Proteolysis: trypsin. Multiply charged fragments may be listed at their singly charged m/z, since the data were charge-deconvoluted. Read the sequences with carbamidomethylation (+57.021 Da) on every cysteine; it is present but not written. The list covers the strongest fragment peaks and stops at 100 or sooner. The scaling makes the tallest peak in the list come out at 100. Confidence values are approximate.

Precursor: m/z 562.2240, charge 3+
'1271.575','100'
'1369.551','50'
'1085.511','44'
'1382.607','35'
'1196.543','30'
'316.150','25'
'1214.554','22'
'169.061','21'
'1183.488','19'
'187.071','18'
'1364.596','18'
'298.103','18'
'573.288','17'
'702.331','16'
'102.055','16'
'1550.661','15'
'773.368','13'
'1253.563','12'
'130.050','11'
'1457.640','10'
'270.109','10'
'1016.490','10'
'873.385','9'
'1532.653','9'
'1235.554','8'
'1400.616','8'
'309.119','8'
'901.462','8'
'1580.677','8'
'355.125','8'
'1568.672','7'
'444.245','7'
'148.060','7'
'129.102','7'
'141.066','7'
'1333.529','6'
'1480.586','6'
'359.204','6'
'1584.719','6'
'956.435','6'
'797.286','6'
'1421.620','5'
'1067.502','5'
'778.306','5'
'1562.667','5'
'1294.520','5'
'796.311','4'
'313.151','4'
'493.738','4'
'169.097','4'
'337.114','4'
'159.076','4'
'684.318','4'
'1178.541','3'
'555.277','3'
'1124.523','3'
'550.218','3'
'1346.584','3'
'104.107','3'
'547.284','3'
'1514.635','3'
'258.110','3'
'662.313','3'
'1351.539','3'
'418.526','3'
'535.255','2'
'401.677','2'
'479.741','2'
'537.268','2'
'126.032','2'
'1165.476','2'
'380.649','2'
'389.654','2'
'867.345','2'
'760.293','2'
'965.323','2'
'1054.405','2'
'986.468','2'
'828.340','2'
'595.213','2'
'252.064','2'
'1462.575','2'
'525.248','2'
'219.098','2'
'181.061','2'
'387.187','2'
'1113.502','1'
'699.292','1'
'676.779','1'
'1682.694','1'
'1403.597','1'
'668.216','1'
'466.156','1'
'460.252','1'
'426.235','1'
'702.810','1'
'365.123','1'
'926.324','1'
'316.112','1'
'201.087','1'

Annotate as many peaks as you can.
148.060 y1; 219.098 y2; 316.150 y3; 444.245 y4; 573.288 y5; 702.331 y6; 773.368 y7; 387.187 y7++; 901.462 y8; 1016.490 y9; 1183.488 y10; 1369.551 y12; 778.306 y14++; 187.071 b2; 316.112 b3; 130.050 y1-H2O; 201.087 y2-H2O; 426.235 y4-H2O; 555.277 y5-H2O; 684.318 y6-H2O; 1085.511 y10-H3PO4; 1165.476 y10-H2O; 1214.554 y11-H3PO4; 1294.520 y11-H2O; 1271.575 y12-H3PO4; 1351.539 y12-H2O; 1400.616 y13-H3PO4; 1480.586 y13-H2O; 1457.640 y14-H3PO4; 169.061 b2-H2O; 298.103 b3-H2O; 355.125 b4-H2O; 965.323 b9-H2O; 102.055 a1; 159.076 a2; 169.097 int. PA

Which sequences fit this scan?
EGEGES(ph)DKAEEKPAE
How sure: secure, 99%

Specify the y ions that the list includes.
y1, y2, y3, y4, y5, y6, y7, y8, y9, y10, y12 and y14.

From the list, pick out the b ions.
b2 and b3.

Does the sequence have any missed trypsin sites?
1 found, after K8.